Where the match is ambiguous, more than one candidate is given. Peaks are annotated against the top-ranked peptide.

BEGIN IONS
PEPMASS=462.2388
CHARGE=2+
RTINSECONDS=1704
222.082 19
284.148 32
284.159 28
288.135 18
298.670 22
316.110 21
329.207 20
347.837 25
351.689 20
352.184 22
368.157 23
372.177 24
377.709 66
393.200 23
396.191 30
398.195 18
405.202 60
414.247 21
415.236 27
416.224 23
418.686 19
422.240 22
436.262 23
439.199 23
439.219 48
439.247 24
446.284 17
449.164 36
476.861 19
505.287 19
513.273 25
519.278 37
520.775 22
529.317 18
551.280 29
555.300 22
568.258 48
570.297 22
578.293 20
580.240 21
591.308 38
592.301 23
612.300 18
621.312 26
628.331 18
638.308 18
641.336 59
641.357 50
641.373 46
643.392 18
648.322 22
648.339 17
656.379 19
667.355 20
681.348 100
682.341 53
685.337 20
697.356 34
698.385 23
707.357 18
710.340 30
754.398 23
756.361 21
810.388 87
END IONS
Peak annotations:
ion	m/z
y3	439.219
y5	681.348
y6	810.388
b3	372.177
b5	648.322
Best match: LEELYEK [probable]
Mods: none; Calculated mass: 922.4648 Da; Error: -1.9 ppm; Matched intensity: 15%; Backbone bonds with an ion: 5 of 6; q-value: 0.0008; Neutral mass: 922.463 Da; Residues whose order the peaks leave open: E6-K7

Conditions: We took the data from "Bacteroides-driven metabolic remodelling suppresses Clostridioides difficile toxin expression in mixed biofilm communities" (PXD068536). Material from Phocaeicola dorei CL02T00C15 was analysed. Sample details: strain: CL02T00C15; medium: SAB+ broth. The protease here was trypsin. The instrument in this experiment was timsTOF Pro.